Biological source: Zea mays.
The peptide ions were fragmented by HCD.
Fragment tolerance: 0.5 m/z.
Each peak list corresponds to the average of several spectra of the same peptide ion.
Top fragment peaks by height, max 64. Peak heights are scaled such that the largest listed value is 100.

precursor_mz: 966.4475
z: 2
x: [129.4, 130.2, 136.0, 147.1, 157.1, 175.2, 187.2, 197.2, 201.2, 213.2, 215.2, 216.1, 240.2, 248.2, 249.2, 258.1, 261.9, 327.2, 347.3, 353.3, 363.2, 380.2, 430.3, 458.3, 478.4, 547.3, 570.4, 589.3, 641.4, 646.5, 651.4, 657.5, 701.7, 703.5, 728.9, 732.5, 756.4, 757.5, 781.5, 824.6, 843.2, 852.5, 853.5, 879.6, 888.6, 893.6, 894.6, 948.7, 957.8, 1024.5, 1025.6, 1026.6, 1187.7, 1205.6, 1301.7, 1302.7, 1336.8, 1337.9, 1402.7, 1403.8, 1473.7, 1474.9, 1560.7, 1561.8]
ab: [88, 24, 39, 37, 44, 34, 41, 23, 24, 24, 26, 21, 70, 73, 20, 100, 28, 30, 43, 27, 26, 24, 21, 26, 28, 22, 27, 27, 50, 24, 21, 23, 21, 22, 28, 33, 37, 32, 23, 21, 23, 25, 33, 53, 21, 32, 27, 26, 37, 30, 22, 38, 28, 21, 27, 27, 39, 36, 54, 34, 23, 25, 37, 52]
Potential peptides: {"GVTLSATN(deam)YMHDYMVTK": "near certain"}
Formula: C84H130N20O28S2
Peak annotations:
b3 258.1
a2 or y1-H2O 129.4
y2 248.2
b3-H2O 240.2
y13 1561.8
y5 641.4
b2 157.1
y3 347.3
imm(Y) 136.0
y6 756.4
y1 147.1
p-H2O²⁺ 957.8
y7 893.6
y8 1024.5
y4 478.4
y9 1187.7
y12-H2O²⁺ 728.9
y10 1302.7
b4-H2O 353.3
b5 458.3
y12 1474.9
b12²⁺ 646.5
y13²⁺ 781.5
b15²⁺ 843.2
y8 isotope 1025.6
y15²⁺ 888.6
a5 430.3